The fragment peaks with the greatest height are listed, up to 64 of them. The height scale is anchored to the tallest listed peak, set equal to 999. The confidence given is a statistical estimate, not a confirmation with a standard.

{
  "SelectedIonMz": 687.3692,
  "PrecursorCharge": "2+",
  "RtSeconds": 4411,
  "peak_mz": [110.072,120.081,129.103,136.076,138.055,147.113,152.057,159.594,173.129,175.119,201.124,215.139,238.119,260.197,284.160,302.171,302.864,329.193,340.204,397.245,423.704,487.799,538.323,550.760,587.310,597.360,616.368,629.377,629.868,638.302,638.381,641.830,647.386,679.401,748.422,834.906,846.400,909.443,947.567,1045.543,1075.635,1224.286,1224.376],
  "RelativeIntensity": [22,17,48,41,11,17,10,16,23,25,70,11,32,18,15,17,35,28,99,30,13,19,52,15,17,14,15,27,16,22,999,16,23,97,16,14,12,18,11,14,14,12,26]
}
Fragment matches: 175.12 y(1)+ | 329.19 y(3)+ | 679.40 y(6)+ | 340.20 y(6)++ | 846.40 y(7)+ | 423.70 y(7)++ | 587.31 y(10)++ | 201.12 b(2)+ | 302.17 b(3)+ | 1045.54 b(9)+ | 748.42 y(7)-H3PO4+ | 487.80 y(9)-H3PO4++ | 1075.64 y(10)-H3PO4+ | 538.32 y(10)-H3PO4++ | 284.16 b(3)-H2O+ | 397.25 b(4)-H2O+ | 597.36 b(6)-H3PO4+ | 947.57 b(9)-H3PO4+ | 173.13 a(2)+ | 638.38 prec-H3PO4++ | 215.14 int(TL)
Call: TVTLLS[+79.9663]PPRPGR, 99%
Modifications: phosphorylation on S6
Chemical formula: C57H101N18O19P
Bonds covered: 6 of 11
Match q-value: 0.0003
Protein's organism: Homo sapiens
Residues whose order the peaks leave open: T1-V2, P7-R9, P10-G11

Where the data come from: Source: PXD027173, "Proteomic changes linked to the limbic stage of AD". In terms of species, the sample is from Homo sapiens. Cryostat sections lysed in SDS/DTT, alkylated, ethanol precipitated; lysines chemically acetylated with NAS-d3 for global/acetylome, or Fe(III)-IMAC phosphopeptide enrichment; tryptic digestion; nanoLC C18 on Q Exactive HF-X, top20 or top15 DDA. Conditions of this sample: material: brain tissue, entorhinal cortex; clinical group: Alzheimer's disease (Braak stage III-IV); extract: Fe(III)-IMAC phosphopeptide enrichment. The protease used was trypsin. How were the ions fragmented? By HCD.